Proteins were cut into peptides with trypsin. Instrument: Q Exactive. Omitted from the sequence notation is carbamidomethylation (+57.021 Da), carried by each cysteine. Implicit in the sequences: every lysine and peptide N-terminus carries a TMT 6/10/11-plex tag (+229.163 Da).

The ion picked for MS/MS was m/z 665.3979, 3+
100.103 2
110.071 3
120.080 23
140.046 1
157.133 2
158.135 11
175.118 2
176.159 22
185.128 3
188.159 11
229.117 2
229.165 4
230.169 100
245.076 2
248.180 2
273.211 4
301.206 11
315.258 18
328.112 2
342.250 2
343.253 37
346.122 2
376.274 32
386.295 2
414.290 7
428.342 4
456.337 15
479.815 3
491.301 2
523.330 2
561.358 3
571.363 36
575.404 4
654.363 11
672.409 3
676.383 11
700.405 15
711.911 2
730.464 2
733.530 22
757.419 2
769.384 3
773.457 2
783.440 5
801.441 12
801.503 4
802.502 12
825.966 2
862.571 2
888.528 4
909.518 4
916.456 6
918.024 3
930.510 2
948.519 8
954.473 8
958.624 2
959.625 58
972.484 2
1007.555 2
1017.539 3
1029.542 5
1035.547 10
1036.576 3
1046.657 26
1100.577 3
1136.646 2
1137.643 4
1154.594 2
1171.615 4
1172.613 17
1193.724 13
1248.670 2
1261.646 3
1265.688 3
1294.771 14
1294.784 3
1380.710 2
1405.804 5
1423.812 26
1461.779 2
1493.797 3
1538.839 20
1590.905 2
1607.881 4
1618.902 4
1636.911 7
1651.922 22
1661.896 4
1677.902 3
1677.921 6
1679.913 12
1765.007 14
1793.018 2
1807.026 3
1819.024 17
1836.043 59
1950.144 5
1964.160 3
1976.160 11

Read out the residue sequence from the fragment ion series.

Taking the precursor at m/z 665.3979 with its charge of 3+, we get a neutral mass of 1993.172 Da.

y series (read from the C-terminus; start 19.018, water plus a proton):
y1 376.274: +357.256 = K(+229.16)
y2 733.530: +357.256 = K(+229.16)
y3 862.571: +129.041 = E
y4 959.625: +97.054 = P
y5 1046.657: +87.032 = S
y6 1193.724: +147.067 = F
y7 1294.771: +101.047 = T
y8 1423.812: +129.041 = E
y9 1538.839: +115.027 = D
y10 1651.922: +113.083 = L/I
Last y -> MH+ (whole peptide): 342.26 = L/I with the terminal +229.16

The b ladder begins at 1.007 (a proton) and is read from the N-terminus:
b1 343.253: +342.246 = L/I with the terminal +229.16
b2 456.337: +113.084 = L/I
b3 571.363: +115.026 = D
b4 700.405: +129.042 = E
b6 948.519: +248.114 = a gap that may be F + T (this step gives no order)
b7 1035.547: +87.028 = S
b9 1261.646: +226.099 = a gap that may be E + P (this step gives no order)
b10 1618.902: +357.256 = K(+229.16)
Interval from the last b ion to the full peptide (MH+ less H2O): 357.27 = K(+229.16)

LIDETFSPEKK is the matched peptide, and its calculated mass is 1993.170 Da. The ladders do not distinguish L from I.

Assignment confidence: secure, 99%
Fragment annotation: [(120.080, "imm(F)"), (229.117, "int. ID"), (230.169, "whole tag"), (245.076, "int. DE"), (315.258, "a1"), (328.112, "int. DET-H2O"), (343.253, "b1"), (346.122, "int. DET"), (376.274, "y1"), (428.342, "a2"), (456.337, "b2"), (571.363, "b3"), (672.409, "a4"), (700.405, "b4"), (733.530, "y2"), (783.440, "b5-H2O"), (862.571, "y3"), (930.510, "b6-H2O"), (948.519, "b6"), (959.625, "y4"), (1007.555, "a7"), (1017.539, "b7-H2O"), (1035.547, "b7"), (1046.657, "y5"), (1193.724, "y6"), (1261.646, "b9"), (1294.771, "y7"), (1405.804, "y8-H2O"), (1423.812, "y8"), (1538.839, "y9"), (1590.905, "a10"), (1618.902, "b10"), (1651.922, "y10")]